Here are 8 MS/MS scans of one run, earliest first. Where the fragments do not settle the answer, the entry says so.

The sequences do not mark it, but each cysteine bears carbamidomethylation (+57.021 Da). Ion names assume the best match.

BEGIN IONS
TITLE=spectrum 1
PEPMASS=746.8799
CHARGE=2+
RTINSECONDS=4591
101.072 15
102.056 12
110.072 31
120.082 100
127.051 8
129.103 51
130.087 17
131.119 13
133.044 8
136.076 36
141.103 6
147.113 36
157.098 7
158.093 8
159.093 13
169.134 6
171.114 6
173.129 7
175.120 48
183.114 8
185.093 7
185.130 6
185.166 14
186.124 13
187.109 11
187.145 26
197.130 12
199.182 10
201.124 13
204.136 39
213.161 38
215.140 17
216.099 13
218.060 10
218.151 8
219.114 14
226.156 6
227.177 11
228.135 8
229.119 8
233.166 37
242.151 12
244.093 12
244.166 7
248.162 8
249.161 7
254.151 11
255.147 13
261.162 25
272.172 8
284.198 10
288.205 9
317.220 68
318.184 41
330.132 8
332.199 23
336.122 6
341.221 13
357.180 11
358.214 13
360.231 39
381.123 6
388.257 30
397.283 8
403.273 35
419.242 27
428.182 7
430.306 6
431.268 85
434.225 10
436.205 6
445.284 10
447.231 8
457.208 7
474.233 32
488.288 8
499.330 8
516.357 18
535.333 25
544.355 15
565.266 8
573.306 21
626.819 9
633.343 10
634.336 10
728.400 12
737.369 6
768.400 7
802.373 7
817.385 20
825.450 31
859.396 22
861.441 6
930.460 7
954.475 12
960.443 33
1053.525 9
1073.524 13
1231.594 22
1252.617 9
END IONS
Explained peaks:
mz,ion
175.120,y1
474.233,y4
573.306,y5
802.373,y7
859.396,y8
960.443,y9
1073.524,y10
1231.594,y12
261.162,b2
318.184,b3
158.093,y1-NH3
457.208,y4-NH3
233.166,a2
737.369,p-H2O²⁺
120.082,immonium F
Rank 1: FLGTLTGNDVPSDR as its M+1 isotope
Confidence in the match: confident, 99%
Mods: none
Intensity explained: 24%
Source protein: Folic acid synthesis protein fol1 (FOL1, A0A1D8PN03)
Species: Candida albicans
Residues whose order the peaks leave open: F1-L2, N8-D9, P11-D13

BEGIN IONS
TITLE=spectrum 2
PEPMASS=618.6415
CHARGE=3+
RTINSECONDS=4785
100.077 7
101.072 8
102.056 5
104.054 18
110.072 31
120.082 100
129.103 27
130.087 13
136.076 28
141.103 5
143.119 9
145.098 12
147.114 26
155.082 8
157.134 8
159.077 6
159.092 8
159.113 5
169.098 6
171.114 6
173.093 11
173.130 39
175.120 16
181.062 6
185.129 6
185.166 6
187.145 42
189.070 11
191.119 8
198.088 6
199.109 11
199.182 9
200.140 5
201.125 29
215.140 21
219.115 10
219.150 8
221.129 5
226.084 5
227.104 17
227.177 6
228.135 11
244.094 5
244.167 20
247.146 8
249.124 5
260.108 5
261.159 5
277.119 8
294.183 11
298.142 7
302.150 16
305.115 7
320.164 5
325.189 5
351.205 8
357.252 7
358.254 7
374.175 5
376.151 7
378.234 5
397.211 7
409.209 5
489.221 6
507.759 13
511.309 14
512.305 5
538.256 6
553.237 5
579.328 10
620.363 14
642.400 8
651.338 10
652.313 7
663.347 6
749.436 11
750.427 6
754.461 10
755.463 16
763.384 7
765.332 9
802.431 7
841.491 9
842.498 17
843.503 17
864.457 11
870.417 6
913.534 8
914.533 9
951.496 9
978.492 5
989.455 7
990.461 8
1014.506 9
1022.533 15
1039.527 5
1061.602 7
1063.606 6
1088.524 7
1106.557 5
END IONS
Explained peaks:
mz,ion
147.114,y1
351.205,y3
989.455,y8
1088.524,y9
870.417,y15²⁺
201.125,b2
864.457,b8
129.103,y1-H2O
130.087,y1-NH3
397.211,b4-NH3
173.130,a2
102.056,immonium E
110.072,immonium H
120.082,immonium F
159.092,immonium W
990.461,y8 isotope
Rank 1: ISVNDHVVWDEAHFGK as its M+1 isotope
Confidence in the match: likely, 75%

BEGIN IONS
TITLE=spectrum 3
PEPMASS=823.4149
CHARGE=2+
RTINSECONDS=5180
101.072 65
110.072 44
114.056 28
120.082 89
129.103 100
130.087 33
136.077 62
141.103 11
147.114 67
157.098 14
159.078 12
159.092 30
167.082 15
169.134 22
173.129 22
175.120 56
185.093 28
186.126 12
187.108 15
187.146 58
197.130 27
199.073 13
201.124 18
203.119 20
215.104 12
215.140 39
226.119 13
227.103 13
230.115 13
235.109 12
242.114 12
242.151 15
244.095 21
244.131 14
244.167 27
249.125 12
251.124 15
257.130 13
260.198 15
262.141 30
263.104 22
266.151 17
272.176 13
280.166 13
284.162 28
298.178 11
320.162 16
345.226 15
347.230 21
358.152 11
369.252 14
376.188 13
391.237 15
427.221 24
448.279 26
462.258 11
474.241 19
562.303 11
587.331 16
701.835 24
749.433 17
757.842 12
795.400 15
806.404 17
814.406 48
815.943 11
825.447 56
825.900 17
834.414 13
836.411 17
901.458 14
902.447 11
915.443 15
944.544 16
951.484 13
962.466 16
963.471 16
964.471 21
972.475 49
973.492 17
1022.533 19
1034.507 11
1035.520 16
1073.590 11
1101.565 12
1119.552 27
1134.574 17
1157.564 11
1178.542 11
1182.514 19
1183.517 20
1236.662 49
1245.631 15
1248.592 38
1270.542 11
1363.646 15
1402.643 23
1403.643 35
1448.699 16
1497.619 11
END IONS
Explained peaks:
mz,ion
175.120,y1
345.226,y3
814.406,y7
915.443,y8
972.475,y9
1119.552,y10
1248.592,y11
1448.699,y13
197.130,b2
284.162,b3
266.151,b3-H2O
169.134,a2
101.072,immonium Q
120.082,immonium F
Rank 1: VPSIEFGTPEQDAVR as its M+1 isotope
Confidence in the match: probable, 90%
Mods: none
Intensity explained: 23%
Source protein: CCA tRNA nucleotidyltransferase, mitochondrial (CAALFM_C400880WA, A0A1D8PL79)
Species: Candida albicans
Residues whose order the peaks leave open: V1-P2, P9-D12, A13-V14

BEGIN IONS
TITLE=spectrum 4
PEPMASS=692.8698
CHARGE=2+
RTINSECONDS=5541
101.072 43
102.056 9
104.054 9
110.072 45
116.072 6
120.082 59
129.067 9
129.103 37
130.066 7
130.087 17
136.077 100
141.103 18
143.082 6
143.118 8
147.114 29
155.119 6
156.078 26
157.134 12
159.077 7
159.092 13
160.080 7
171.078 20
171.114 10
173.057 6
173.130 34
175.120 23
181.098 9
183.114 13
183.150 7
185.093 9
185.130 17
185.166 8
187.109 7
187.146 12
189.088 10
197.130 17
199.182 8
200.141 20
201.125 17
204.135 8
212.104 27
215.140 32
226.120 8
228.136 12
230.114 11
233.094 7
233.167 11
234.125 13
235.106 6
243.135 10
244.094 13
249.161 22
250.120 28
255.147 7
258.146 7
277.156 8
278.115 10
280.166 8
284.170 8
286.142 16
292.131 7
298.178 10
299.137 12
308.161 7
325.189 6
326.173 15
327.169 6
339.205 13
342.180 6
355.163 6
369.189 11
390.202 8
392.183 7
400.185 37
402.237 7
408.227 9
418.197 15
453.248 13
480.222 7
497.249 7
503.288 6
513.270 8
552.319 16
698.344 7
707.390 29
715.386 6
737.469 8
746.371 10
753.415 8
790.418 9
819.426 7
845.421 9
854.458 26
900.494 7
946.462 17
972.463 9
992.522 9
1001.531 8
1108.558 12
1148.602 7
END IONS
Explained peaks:
mz,ion
156.078,y1
255.147,y2
369.189,y3
497.249,y4
707.390,y6
854.458,y7
189.088,b2
418.197,b4
480.222,y4-NH3
171.078,b2-H2O
299.137,b3-H2O
400.185,b4-H2O
513.270,b5-H2O
390.202,a4
339.205,internal-PLQ
342.180,internal-QNV
453.248,internal-PLQN
552.319,internal-PLQNV
101.072,immonium Q
110.072,immonium H
120.082,immonium F
Rank 1: STQTIFPLQNVH
Confidence in the match: confident, 99%
Mods: none
Intensity explained: 29%
Source protein: Small ribosomal subunit protein eS1 (RPS1, P40910)
Species: Candida albicans
Residues whose order the peaks leave open: S1-T2, Q3-T4, P7-L8

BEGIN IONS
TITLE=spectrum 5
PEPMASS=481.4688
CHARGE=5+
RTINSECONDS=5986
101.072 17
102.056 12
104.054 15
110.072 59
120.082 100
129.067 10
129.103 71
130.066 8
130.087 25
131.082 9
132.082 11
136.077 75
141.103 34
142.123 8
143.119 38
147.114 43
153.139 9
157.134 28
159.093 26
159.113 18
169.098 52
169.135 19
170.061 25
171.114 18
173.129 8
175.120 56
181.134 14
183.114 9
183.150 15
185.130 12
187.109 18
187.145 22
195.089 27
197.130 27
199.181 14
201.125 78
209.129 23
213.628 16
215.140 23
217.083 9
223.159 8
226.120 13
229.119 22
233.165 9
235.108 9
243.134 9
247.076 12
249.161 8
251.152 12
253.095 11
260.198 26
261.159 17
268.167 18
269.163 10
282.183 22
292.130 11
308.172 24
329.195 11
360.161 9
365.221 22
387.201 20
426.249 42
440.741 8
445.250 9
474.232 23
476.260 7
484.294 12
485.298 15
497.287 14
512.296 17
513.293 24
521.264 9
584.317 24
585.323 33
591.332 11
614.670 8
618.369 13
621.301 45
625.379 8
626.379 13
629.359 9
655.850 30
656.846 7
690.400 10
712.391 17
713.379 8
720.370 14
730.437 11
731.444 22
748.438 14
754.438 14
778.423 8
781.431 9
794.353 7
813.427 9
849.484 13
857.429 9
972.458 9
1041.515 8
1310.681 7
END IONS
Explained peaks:
mz,ion
175.120,y1
387.201,y3
474.232,y4
621.301,y5
720.370,y6
857.429,y7
972.458,y8
1310.681,y11
655.850,y11²⁺
712.391,y12²⁺
197.130,b2
268.167,b3
169.135,a2
282.183,internal-PAI
308.172,internal-LGH
445.250,internal-PAIY
591.332,internal-PIKDH
690.400,internal-PIKDHV
101.072,immonium Q
110.072,immonium H
120.082,immonium F
136.077,immonium Y
Rank 1: VPAIYQLGHLPIKDHVFSPDR as its M+1 isotope
Confidence in the match: confident, 99%
Mods: none
Intensity explained: 32%
Source protein: Actin-related protein 2/3 complex subunit (ARC40, A0A1D8PT60)
Species: Candida albicans
Residues whose order the peaks leave open: V1-P2, I4-H9, P11-K13, P19-D20

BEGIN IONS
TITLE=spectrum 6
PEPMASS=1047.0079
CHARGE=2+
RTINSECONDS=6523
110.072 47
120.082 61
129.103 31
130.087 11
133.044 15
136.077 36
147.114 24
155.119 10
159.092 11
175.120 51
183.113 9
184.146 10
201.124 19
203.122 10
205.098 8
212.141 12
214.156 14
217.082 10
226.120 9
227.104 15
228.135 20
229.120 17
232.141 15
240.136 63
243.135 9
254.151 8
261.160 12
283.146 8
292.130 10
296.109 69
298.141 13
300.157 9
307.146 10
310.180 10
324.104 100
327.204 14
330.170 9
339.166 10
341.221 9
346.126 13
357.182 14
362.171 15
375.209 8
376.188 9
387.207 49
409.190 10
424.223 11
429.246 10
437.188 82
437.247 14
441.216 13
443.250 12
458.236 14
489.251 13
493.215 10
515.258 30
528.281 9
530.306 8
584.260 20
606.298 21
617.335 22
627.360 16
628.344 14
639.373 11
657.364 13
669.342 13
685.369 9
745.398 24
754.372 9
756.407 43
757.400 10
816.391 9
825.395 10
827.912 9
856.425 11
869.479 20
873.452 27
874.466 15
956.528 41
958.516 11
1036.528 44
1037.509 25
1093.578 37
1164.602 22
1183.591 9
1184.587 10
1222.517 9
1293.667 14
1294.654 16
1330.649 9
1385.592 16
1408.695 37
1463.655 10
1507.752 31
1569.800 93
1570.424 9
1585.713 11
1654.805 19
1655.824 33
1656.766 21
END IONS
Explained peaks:
mz,ion
175.120,y1
232.141,y2
458.236,y4
515.258,y5
628.344,y6
756.407,y8
869.479,y9
956.528,y10
1093.578,y11
1164.602,y12
1293.667,y13
1408.695,y14
1507.752,y15
754.372,y15²⁺
1654.805,y16
827.912,y16²⁺
324.104,b2
437.188,b3
584.260,b4
1222.517,b10
1463.655,b13
441.216,y4-NH3
133.044,a1
296.109,a2
409.190,a3
1037.509,p-NH3²⁺
183.113,internal-SI-H2O
201.124,internal-SI
227.104,internal-PE
261.160,internal-LF
362.171,internal-FVD
424.223,internal-YLF
110.072,immonium H
120.082,immonium F
136.077,immonium Y
Rank 1: CYLFVDEAHSIGALGPEGR as its M+2 isotope
Confidence in the match: confident, 99%
Mods: only the fixed ones
Intensity explained: 49%
Source protein: serine C-palmitoyltransferase (LCB2, Q5AKV0)
Species: Candida albicans
Residues whose order the peaks leave open: C1-Y2, G12-A13, P16-E17

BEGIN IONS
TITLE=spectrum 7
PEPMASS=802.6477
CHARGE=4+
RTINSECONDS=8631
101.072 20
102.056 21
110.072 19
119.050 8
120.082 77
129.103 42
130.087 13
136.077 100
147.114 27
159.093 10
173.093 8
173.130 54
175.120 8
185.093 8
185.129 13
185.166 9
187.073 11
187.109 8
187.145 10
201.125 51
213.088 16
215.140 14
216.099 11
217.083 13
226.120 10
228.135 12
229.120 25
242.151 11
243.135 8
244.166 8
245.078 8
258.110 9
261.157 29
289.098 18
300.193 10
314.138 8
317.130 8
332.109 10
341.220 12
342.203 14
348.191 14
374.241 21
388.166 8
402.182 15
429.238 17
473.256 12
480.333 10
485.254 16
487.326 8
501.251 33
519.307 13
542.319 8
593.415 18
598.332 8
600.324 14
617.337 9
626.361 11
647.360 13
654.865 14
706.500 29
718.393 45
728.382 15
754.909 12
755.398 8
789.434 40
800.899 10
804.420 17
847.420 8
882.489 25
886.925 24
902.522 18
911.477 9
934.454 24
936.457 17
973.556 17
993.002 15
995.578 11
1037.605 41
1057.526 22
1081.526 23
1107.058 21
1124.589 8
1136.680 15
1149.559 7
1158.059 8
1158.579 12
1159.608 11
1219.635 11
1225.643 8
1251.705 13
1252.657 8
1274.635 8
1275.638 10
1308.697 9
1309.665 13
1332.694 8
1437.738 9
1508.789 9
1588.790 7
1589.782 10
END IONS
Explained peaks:
mz,ion
147.114,y1
261.157,y2
348.191,y3
485.254,y4
598.332,y5
882.489,y8
995.578,y9
1124.589,y10
1225.643,y11
1588.790,y14
1158.059,y21²⁺
317.130,b3
388.166,b4
501.251,b5
600.324,b6
728.382,b7
129.103,y1-H2O
130.087,y1-NH3
993.002,y18-NH3²⁺
1149.559,y21-NH3²⁺
473.256,a5
242.151,internal-GAL
289.098,internal-CGA
314.138,internal-PDT
341.220,internal-LVQ
402.182,internal-CGAL
101.072,immonium Q
102.056,immonium E
110.072,immonium H
120.082,immonium F
136.077,immonium Y
1589.782,y14 isotope
Rank 1: VCGALVQYPDTNGEITDFTEIGNILHSNK as its M+2 isotope
Confidence in the match: probable, 90%
Other possibilities: VCGALVQYPDTN[Deamidated]GEITDFTEIGNILHSNK as its M+1 isotope [unlikely, 10%]
Either deamidation, or the instrument picked a heavier isotope.
Mods: only the fixed ones
Intensity explained: 38%
Source protein: Glycine cleavage system P protein (GCV2, A0A1D8PE97)
Species: Candida albicans
Residues whose order the peaks leave open: V1-G3, P9-I15, T16-F18, G22-I24

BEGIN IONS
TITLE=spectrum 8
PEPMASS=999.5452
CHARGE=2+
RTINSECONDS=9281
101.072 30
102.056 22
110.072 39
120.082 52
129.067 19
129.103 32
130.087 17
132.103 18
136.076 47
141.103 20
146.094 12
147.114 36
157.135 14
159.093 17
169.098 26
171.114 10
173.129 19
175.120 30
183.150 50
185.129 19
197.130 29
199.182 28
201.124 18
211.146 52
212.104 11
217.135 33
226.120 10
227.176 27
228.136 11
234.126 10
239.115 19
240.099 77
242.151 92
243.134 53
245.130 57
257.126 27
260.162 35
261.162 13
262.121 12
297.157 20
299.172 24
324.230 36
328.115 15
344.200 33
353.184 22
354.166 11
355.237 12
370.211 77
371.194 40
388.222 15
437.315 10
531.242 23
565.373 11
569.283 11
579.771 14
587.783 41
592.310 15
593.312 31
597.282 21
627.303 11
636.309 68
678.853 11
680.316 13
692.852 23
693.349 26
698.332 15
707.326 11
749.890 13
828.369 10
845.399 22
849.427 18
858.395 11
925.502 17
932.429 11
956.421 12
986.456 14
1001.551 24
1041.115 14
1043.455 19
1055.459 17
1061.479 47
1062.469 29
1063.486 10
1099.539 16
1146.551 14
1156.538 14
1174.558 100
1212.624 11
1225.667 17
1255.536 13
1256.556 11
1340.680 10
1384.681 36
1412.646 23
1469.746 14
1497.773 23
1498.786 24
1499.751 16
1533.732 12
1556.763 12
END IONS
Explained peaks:
mz,ion
132.103,y1
260.162,y2
388.222,y3
169.098,b2
297.157,b3
597.282,b5
698.332,b6
845.399,b7
932.429,b8
1061.479,b9
531.242,b9²⁺
1174.558,b10
587.783,b10²⁺
636.309,b11²⁺
692.852,b12²⁺
1497.773,b13
242.151,y2-H2O
243.134,y2-NH3
370.211,y3-H2O
371.194,y3-NH3
680.316,b6-H2O
828.369,b7-NH3
1043.455,b9-H2O
1156.538,b10-H2O
627.303,b11-H2O²⁺
141.103,a2
569.283,a5
324.230,internal-LPI
355.237,internal-LIQ
437.315,internal-LPIL
565.373,internal-PILIQ
101.072,immonium Q
102.056,immonium E
110.072,immonium H
120.082,immonium F
136.076,immonium Y
693.349,b12²⁺ isotope
1498.786,b13 isotope
Rank 1: PAQYHTFSELPILIQQI
Confidence in the match: confident, 99%
Mods: none
Intensity explained: 48%
Source protein: Cytochrome c oxidase subunit 1 (COX1, P0C8K9)
Species: Candida albicans
Residues whose order the peaks leave open: P1-A2, Y4-H5

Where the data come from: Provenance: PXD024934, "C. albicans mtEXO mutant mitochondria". The sample analysed here came from Candida albicans. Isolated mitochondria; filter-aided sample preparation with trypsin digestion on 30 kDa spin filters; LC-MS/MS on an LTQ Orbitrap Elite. The sample: material: isolated mitochondria; extract: FASP trypsin digest. The sample was digested using trypsin. Acquired on LTQ Orbitrap Elite with HCD.